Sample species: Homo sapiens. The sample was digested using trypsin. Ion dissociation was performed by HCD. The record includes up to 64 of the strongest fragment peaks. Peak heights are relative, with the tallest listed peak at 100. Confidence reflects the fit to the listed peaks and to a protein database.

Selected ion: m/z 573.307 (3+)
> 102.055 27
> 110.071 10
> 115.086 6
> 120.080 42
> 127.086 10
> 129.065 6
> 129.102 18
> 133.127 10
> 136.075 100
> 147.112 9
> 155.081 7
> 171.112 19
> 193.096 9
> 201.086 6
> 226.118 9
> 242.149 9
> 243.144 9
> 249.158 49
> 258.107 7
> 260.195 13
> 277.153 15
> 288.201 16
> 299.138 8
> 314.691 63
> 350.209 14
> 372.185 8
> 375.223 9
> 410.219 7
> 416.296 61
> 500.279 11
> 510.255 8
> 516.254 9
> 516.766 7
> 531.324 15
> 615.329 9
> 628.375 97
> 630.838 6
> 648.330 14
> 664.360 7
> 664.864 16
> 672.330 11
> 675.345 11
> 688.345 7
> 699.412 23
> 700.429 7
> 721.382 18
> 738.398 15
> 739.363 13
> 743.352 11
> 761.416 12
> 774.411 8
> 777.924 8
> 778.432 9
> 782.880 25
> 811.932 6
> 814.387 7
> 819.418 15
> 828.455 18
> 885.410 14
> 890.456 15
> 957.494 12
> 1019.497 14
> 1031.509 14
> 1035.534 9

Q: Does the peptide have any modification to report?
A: Nope.

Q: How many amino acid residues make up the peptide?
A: Its length is 14 residues.

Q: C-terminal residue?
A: Lysine, symbol K.

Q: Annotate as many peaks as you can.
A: 147.112 (y1 +K), 416.296 (y3 +IR), 531.324 (y4 +D), 628.375 (y5 +P), 314.691 (y5 2+), 699.412 (y6 +A), 350.209 (y6 2+), 828.455 (y7 +E), 957.494 (y8 +E), 664.360 (y11 2+ +KEI), 721.382 (y12 2+ +N), 777.924 (y13 2+ +L), 277.153 (b2 +YL), 648.330 (b5 +NKE), 761.416 (b6 +I), 890.456 (b7 +E), 1019.497 (b8 +E), 510.255 (b8 2+), 129.102 (y1-H2O), 249.158 (a2), 201.086 (internal-EA), 243.144 (internal-NK), 372.185 (internal-NKE), 102.055 (E immonium), 136.075 (Y immonium), 778.432 (y13 2+ M+1)

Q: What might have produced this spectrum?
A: YLNKEIEEAPDIRK
How sure: 0.99

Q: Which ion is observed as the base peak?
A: m/z 136.075 is Y immonium: the immonium ion of tyrosine.

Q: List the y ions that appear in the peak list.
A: y1, y3, y4, y5, y6, y7, y8, y11, y12 and y13.